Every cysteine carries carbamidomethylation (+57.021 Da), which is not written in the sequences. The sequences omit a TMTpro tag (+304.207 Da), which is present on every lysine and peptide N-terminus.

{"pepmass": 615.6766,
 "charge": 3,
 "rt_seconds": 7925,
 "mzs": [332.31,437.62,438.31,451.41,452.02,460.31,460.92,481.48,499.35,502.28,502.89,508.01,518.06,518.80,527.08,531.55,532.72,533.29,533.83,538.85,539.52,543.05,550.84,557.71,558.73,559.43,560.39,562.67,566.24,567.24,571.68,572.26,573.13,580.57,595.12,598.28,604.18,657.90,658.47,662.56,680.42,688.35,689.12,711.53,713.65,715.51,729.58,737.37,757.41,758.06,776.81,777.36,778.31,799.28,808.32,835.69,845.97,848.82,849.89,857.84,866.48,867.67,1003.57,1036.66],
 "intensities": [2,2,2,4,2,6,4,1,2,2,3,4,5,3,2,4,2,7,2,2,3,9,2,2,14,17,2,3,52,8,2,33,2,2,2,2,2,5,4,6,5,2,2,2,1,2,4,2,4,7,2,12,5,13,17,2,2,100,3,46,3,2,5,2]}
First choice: DIEDPEIVVQATVL - probable, 90%
Mods: only the fixed ones
Elemental formula: C76[13C]7H138N16[15N]2O28
Calculated mass: 1844.0104 Da
Precursor error: -1.3 ppm
Share of listed intensity explained: 49%
Cleavages seen: 8 of 13
Species: Mus musculus
Observed mass: 1844.008 Da
Fragment ions: 531.55: y5 | 729.58: y7 +VV | 533.29: b2 +DI | 662.56: b3 +E | 777.36: b4 +D | 1003.57: b6 +PE | 558.73: b7++ +I | 808.32: b12++ | 857.84: b13++ +V | 799.28: b12-H2O++ | 848.82: b13-H2O++ | 532.72: y5 isotope | 778.31: b4 isotope

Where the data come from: The sample is from Mus musculus. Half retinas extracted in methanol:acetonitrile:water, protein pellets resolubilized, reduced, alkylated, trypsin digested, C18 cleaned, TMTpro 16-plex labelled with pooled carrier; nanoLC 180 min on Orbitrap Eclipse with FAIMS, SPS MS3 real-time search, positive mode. Sample conditions: material: retina; mixed conditions: nine mouse strains at 4, 12 and 18 months, both sexes, plus pooled carrier channel. Protein digestion was performed with trypsin. The instrument was Orbitrap Eclipse, and the fragmentation method was CID. Expect fragment mass errors of up to 0.5 m/z.